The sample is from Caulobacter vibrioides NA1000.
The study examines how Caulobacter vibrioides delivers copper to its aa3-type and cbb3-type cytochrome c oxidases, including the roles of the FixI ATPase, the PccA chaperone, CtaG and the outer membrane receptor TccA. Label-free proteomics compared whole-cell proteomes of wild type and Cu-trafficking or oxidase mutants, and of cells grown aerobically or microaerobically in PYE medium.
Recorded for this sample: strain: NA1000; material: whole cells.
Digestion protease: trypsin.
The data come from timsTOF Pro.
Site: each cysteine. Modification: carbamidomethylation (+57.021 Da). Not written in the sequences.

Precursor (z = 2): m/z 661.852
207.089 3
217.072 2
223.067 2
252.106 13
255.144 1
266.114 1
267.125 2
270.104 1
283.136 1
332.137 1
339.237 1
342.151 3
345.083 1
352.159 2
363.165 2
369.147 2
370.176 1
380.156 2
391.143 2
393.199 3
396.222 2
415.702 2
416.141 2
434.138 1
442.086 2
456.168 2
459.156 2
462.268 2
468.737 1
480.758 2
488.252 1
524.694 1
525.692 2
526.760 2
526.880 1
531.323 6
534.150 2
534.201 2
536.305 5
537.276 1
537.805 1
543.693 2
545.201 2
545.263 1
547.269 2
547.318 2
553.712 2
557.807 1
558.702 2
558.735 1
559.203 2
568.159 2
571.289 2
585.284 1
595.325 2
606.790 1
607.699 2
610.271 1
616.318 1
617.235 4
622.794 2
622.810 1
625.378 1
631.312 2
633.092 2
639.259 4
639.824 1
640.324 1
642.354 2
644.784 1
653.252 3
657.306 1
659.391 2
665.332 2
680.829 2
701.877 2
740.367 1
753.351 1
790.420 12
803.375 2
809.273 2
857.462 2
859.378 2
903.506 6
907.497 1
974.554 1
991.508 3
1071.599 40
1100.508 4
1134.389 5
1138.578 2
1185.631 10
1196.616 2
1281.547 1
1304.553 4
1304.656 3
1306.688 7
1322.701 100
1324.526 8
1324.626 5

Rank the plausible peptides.
HNPAIMQTLAAR
How sure: very strong

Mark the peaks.
mz,ion
252.106,b2
332.137,b3-NH3
396.222,internal-NPAI
531.323,y5
536.305,y10²⁺
642.354,y6-NH3
659.391,y6
790.420,y7
903.506,y8
974.554,y9
1071.599,y10
1185.631,y11
1322.701,prec

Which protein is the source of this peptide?
Anhydro-N-acetylmuramic acid kinase (anmK, Q9A757), residues 301 to 312.

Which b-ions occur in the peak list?
b2.

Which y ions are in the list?
y5, y6, y7, y8, y9, y10 and y11.

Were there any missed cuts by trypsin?
None.